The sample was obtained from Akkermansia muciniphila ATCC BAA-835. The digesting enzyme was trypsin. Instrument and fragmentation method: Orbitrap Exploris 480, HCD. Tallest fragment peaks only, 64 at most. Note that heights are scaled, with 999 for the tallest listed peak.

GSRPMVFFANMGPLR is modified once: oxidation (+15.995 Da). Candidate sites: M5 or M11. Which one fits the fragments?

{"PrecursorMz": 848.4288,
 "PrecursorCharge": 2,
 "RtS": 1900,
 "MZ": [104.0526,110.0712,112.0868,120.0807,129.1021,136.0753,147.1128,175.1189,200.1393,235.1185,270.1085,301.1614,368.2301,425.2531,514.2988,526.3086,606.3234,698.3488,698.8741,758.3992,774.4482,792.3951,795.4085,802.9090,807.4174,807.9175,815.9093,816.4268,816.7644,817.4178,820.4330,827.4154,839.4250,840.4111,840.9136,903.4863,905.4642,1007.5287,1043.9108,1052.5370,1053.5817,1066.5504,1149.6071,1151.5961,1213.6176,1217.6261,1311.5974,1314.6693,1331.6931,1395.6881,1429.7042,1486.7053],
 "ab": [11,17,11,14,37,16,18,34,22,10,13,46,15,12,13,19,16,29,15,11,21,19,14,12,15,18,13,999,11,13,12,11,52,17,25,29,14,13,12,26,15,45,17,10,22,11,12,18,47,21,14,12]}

The modification is located at M5, i.e. GSRPM[Oxidation]VFFANMGPLR. The observation of y7 at 758.3992, y8 at 905.4642 and y9 at 1052.5370 is consistent with M5 and inconsistent with M11.

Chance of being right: 99%
Fragment assignments:
mz,ion
104.0526,immonium M
112.0868,immonium R-NH3
120.0807,immonium F
175.1189,y1
301.1614,b3
368.2301,y3-NH3
425.2531,y4-NH3
698.3488,y12²⁺
758.3992,y7
816.4268,parent-CH4SO²⁺
839.4250,parent-H2O²⁺
905.4642,y8
1052.5370,y9
1151.5961,y10
1311.5974,b12
1331.6931,y12-CH4SO
1395.6881,y12